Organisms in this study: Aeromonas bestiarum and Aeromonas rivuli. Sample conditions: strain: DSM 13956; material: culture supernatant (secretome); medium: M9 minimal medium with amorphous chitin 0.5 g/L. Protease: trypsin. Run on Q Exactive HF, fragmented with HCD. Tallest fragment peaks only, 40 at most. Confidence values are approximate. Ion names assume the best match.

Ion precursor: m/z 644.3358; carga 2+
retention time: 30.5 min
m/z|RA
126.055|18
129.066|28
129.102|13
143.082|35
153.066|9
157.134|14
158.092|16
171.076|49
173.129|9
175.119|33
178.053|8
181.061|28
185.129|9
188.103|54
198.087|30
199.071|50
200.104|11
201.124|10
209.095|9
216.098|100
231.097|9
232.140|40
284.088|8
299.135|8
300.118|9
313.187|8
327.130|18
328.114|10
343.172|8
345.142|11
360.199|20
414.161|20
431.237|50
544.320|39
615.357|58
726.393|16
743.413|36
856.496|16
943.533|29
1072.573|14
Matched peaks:
ion	m/z
internal AL-CO	157.134
y_1-NH3	158.092
internal SL-CO	173.129
y_1	175.119
internal AL	185.129
a_2	188.103
b_2-H2O	198.087
b_2-NH3	199.071
internal QA	200.104
internal SL	201.124
b_2	216.098
internal TE	231.097
y_2	232.140
internal LQA	313.187
b_3-H2O	327.130
b_3-NH3	328.114
y_3-NH3	343.172
b_3	345.142
y_3	360.199
b_4-H2O	414.161
y_4	431.237
y_5	544.320
y_6	615.357
y_7-NH3	726.393
y_7	743.413
y_8	856.496
y_9	943.533
y_10	1072.573
Leading candidate: NTESLQALAQGR
Probability correct: 99%
Theoretical neutral mass: 1286.6579 Da
Precursor mass error: -0.6 ppm
Bond coverage: 10 of 11
Residues the ladder does not order: N1-T2